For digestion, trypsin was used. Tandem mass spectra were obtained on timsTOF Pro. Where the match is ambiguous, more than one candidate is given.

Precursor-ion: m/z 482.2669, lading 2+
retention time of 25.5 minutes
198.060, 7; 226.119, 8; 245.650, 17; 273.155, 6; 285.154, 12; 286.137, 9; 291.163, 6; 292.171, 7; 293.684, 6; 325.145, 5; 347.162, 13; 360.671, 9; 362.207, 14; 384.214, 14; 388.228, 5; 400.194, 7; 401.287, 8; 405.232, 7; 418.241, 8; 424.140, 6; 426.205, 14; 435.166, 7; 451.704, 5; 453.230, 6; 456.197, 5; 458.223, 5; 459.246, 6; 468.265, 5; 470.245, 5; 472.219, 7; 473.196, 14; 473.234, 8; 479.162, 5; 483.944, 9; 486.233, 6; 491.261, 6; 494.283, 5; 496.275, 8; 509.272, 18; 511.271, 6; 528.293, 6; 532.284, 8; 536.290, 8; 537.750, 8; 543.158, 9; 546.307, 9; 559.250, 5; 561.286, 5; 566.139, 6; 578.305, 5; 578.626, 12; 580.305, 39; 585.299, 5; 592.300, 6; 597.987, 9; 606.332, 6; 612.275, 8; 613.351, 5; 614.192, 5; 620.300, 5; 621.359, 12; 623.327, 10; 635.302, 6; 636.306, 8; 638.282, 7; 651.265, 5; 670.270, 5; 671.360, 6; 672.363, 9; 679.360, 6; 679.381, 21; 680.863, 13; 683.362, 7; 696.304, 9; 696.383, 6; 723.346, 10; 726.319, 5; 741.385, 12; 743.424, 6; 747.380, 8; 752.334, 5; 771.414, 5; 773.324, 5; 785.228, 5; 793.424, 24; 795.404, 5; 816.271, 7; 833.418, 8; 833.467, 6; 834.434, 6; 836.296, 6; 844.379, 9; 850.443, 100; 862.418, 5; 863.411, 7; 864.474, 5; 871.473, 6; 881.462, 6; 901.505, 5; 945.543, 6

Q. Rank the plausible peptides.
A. LGNVAFASGK - confident

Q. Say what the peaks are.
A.
ion	m/z
y9	850.443
y6	580.305
y8	793.424
y7	679.381
y5	509.272
y4	362.207
b3	285.154
y9-NH3	833.418
y3-H2O	273.155
y3	291.163
y5-H2O	491.261
b6-NH3	585.299

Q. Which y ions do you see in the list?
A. y3, y4, y5, y6, y7, y8 and y9.

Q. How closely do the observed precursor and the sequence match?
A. Error +0.7 ppm vs. calculated m/z 482.2665.